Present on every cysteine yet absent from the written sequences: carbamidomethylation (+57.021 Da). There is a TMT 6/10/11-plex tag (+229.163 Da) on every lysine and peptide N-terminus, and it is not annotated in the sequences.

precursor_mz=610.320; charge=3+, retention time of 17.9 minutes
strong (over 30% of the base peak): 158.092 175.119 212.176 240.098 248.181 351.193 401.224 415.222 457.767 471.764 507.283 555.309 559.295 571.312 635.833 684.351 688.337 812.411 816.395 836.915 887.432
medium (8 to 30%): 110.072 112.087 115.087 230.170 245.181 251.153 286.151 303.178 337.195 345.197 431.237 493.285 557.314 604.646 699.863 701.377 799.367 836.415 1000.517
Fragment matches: y(1) = 175.119, y(2) = 303.178, y(3) = 431.237, y(4) = 559.295, y(5) = 688.337, y(6) = 816.395, y(7) = 887.432, y(8) = 1000.517, b(1) = 345.197, b(2)++ = 251.153, b(4) = 701.377, b(4)++ = 351.193, b(5)++ = 415.222, b(6)++ = 471.764, b(7)++ = 507.283, b(8)++ = 571.312, b(9)++ = 635.833, b(10)++ = 699.863, y(1)-NH3 = 158.092, y(2)-NH3 = 286.151, y(6)-NH3 = 799.367, b(3)-NH3 = 555.309, b(4)-NH3 = 684.351, b(5)-NH3 = 812.411, p-NH3+++ = 604.646, imm R-NH3 = 112.087, tag ion = 230.170
Best match: DRAEQLAQEQQQR [99%]
Mods: only the fixed ones
Explained intensity: 69%
Order not shown by the fragments: A3-E4

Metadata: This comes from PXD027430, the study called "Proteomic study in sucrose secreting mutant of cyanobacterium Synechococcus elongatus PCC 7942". The sample is from Synechococcus elongatus PCC 7942 = FACHB-805. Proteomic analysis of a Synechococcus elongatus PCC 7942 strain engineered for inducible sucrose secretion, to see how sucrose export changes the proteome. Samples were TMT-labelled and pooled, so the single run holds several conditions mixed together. Sample conditions: strain: PCC 7942. Enzyme used for proteolysis: trypsin. Acquisition was done on Q Exactive HF.